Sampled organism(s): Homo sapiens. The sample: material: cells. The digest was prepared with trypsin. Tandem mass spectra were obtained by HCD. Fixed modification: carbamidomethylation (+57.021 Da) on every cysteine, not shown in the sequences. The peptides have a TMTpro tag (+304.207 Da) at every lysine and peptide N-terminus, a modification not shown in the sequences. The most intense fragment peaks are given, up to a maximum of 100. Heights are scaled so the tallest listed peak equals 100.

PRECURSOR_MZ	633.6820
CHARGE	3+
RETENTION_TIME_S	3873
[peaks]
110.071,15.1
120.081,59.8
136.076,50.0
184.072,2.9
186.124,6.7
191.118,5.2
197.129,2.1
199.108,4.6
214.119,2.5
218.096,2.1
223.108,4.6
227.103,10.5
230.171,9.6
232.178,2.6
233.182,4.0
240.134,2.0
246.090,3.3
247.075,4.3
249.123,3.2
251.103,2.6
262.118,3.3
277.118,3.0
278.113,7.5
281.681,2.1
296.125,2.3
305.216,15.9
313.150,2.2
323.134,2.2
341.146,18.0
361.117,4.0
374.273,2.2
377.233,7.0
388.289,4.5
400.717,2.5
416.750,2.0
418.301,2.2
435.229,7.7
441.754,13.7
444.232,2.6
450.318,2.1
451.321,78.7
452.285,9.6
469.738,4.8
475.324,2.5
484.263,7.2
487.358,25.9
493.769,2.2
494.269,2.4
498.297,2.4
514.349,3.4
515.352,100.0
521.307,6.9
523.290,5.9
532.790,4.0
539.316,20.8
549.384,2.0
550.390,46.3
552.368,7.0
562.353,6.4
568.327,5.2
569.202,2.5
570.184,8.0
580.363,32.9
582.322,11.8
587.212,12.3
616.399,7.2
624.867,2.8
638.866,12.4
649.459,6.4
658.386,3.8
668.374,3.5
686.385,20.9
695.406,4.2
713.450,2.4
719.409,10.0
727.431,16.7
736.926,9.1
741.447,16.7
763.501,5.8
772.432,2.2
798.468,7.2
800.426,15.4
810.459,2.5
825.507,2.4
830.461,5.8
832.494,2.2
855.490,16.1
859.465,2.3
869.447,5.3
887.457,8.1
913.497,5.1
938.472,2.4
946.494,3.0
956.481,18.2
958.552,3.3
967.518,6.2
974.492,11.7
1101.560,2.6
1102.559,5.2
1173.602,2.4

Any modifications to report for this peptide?
No.

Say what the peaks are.
451.321 → y1 +K
580.363 → y2 +E
727.431 → y3 +F
798.468 → y4 +A
913.497 → y5 +D
515.352 → b2 +PL
741.447 → b4 +PE
855.490 → b5 +N
1101.560 → b7 +MD
562.353 → y2-H2O
281.681 → y2-H2O^2
374.273 → a1
487.358 → a2
713.450 → a4
323.134 → internal-PEN-H2O
341.146 → internal-PEN
361.117 → internal-NMD
587.212 → internal-PENMD
120.081 → immonium F
305.216 → whole tag

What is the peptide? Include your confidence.
* PLPENMDAFEK: very likely, 90%

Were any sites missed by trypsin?
None present.

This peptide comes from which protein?
Prolyl endopeptidase-like (PREPL, Q4J6C6), residues 85 to 95.